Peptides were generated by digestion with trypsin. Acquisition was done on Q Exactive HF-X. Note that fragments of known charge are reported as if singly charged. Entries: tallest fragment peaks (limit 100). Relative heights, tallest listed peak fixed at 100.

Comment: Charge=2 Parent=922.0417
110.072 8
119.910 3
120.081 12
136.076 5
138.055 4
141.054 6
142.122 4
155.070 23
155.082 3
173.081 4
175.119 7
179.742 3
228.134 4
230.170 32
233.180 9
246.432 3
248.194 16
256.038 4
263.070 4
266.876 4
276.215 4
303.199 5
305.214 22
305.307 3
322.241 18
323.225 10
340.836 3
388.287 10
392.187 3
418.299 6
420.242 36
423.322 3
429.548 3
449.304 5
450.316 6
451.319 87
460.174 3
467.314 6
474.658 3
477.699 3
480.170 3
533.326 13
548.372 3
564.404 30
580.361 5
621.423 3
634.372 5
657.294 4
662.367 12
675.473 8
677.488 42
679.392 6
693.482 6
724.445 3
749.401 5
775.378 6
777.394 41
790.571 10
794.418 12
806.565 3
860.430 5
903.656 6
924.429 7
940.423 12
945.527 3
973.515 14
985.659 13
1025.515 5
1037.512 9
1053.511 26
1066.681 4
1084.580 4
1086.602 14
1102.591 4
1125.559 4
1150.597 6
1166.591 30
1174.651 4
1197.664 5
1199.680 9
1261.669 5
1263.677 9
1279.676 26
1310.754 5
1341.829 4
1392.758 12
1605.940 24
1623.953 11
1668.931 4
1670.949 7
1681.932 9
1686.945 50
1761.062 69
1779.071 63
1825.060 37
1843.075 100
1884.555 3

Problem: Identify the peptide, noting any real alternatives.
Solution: [+304.2071]-DLEDM[+31.9898]LILIK[+304.2071] (prob. 90%)

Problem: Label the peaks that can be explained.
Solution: 305.21 whole tag, 420.24 b1, 451.32 y1, 533.33 b2, 564.40 y2, 634.37 a3, 662.37 b3, 677.49 y3, 749.40 a4, 777.39 b4, 790.57 y4, 903.66 y5, 940.42 b5, 1025.52 a6, 1053.51 b6, 1066.68 y6, 1166.59 b7, 1261.67 b8-H2O, 1279.68 b8, 1310.75 y8, 1392.76 b9, 1843.08 parent